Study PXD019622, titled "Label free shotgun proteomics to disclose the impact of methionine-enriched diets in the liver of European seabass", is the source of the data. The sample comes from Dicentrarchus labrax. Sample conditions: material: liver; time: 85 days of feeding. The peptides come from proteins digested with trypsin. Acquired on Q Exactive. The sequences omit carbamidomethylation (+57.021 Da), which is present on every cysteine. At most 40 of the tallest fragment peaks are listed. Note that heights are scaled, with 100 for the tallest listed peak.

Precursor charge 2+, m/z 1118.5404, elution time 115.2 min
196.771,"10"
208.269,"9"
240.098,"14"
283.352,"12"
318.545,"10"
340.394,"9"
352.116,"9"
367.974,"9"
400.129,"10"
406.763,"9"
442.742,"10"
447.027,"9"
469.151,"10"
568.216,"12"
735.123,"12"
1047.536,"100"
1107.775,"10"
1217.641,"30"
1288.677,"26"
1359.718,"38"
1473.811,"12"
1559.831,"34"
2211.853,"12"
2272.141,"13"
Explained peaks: b2-H2O+ at 240.098; b3-H2O+ at 400.129; y9+ at 1047.536; y11+ at 1217.641; y12+ at 1288.677; y13+ at 1359.718; y15+ at 1559.831
ID: EQCCVSLAAGLPHFSSGIFR (fairly high)
Chemical formula: C97H150N28O29S2
Theoretical neutral mass: 2235.0565 Da
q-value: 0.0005